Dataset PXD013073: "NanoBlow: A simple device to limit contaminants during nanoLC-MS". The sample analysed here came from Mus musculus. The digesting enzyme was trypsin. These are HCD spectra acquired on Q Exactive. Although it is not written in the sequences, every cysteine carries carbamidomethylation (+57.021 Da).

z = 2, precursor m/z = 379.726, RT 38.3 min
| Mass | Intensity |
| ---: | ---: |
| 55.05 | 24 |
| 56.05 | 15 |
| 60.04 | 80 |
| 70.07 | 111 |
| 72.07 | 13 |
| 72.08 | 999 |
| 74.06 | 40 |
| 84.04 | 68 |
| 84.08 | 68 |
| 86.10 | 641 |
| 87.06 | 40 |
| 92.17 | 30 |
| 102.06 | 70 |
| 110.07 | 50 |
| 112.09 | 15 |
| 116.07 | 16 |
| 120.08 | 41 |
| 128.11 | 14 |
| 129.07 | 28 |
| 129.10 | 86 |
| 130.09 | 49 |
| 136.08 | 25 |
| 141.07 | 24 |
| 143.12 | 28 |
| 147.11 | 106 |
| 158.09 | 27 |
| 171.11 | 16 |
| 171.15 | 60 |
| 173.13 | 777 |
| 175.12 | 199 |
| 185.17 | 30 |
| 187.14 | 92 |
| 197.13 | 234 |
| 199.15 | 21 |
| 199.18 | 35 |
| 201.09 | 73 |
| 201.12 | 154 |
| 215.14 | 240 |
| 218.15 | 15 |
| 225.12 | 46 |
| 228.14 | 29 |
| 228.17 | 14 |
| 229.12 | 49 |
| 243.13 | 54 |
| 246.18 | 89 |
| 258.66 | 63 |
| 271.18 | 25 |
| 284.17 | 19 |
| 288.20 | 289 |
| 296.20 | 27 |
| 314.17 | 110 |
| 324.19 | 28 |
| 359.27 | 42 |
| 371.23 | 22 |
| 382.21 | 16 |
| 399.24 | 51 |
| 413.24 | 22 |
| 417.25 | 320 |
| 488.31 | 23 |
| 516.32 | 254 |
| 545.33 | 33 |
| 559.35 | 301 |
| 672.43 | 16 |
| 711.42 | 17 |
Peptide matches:
#1 ELVAQAK (confidence 0.98)
Modifications: none
Theoretical neutral mass: 757.4334 Da
Intensity explained: 51%
Bond coverage: 5 of 6
Taxon: Mus musculus
Stretches of unproven order: E1-L2
Peak assignments: 72.08 -> immonium V, 84.04 -> immonium E-H2O, 84.08 -> immonium K-NH3, 86.10 -> immonium L/I, 102.06 -> a1, 129.10 -> y1-H2O, 130.09 -> y1-NH3, 143.12 -> internal-VA-CO, 147.11 -> y1, 171.11 -> internal-VA, 201.12 -> y2-NH3, 215.14 -> a2, 218.15 -> y2, 225.12 -> b2-H2O, 243.13 -> b2, 258.66 -> y5 2+, 324.19 -> b3-H2O, 399.24 -> y4-H2O, 413.24 -> b4, 417.25 -> y4, 516.32 -> y5